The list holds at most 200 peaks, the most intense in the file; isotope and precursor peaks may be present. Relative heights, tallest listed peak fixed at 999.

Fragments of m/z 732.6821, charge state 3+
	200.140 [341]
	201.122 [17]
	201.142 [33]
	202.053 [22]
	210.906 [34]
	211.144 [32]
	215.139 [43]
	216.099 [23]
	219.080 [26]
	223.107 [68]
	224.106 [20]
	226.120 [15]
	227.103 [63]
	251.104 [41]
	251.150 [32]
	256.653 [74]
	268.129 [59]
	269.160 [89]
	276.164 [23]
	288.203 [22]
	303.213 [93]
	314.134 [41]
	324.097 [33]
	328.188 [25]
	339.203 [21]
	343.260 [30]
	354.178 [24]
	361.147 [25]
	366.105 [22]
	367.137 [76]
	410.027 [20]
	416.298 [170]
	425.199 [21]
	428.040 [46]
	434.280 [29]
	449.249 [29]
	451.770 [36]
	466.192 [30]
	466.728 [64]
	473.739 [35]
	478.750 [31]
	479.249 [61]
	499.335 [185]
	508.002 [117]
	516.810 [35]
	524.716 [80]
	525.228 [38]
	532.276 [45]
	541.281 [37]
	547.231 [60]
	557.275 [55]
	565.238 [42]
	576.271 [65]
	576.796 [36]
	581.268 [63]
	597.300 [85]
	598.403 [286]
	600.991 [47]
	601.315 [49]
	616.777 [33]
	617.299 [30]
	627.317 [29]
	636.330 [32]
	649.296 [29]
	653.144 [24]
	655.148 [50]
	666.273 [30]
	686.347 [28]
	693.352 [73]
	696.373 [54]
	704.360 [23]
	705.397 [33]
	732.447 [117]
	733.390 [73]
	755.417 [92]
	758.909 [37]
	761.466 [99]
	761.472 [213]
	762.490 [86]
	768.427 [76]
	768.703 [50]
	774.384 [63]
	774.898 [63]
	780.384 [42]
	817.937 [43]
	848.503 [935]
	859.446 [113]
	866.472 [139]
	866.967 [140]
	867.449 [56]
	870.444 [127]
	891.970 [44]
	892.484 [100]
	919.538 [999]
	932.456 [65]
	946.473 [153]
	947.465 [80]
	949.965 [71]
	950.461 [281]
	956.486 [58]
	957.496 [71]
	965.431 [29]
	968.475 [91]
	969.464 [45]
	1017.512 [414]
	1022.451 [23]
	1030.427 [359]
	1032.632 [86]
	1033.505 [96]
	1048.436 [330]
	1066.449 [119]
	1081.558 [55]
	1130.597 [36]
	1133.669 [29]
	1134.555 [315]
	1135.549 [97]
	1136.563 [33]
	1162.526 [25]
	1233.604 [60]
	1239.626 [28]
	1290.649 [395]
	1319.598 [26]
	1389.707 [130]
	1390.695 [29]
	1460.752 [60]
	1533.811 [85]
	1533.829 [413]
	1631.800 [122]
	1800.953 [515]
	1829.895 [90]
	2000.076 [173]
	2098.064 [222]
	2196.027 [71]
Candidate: AKS[Phospho]PTPESSTIASYVT[Phospho]LRK [99%]
Chemical formula: C89H152N24O36P2
Mass error: -1.4 ppm
Bonds covered: 11 of 18
Protein: Pleckstrin homology domain-containing family A member 5 (PLEKHA5, Q9HAU0)
Species: Homo sapiens
Order not fixed by the main ion series: A1-K2, P4-T5, P6-T10, R18-K19
Ion assignments: 200.140 b2+ | 201.142 b2+ M+1 | 215.139 internal-TI | 223.107 internal-SY-CO | 227.103 internal-PE | 251.104 internal-SY | 269.160 b3-H3PO4+ | 303.213 y2+ | 314.134 internal-PES | 366.105 internal-S[Phospho]PT | 367.137 b3+ | 416.298 y3+ | 425.199 internal-PTPE | 473.739 y7++ | 499.335 y4-H3PO4+ | 516.810 y9-H3PO4++ | 524.716 b10-H2O++ | 541.281 b11-H3PO4++ | 547.231 b5-H2O+ | 565.238 b5+ | 576.796 b12-H3PO4++ | 581.268 b11-H2O++ | 597.300 y4+ | 598.403 y5-H3PO4+ | 616.777 b12-H2O++ | 693.352 b7-H3PO4+ | 696.373 y5+ | 761.466 y6-H3PO4+ | 780.384 b8-H3PO4+ | 817.937 y15-H3PO4++ | 848.503 y7-H3PO4+ | 859.446 y6+ | 866.472 y16-H3PO4++ | 866.967 y16-H3PO4++ M+1 | 919.538 y8-H3PO4+ | 946.473 y7+ | 949.965 y17-H3PO4++ | 968.475 b10-H3PO4+ | 1017.512 y8+ | 1032.632 y9-H3PO4+ | 1048.436 b10-H2O+ | 1066.449 b10+ | 1081.558 b11-H3PO4+ | 1130.597 y9+ | 1133.669 y10-H3PO4+ | 1239.626 b13-H3PO4+ | 1319.598 b13-H2O+ | 1533.829 y14-H3PO4+ | 1631.800 y14+ | 1829.895 y16+ | 2196.027 parent+

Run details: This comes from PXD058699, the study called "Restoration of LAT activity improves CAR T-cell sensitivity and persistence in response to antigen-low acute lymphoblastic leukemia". Biological source: Homo sapiens. Peptides were produced with trypsin as the protease. Instrument of acquisition: Q Exactive HF-X. The software merged each recognised isotope cluster into one peak at charge 1.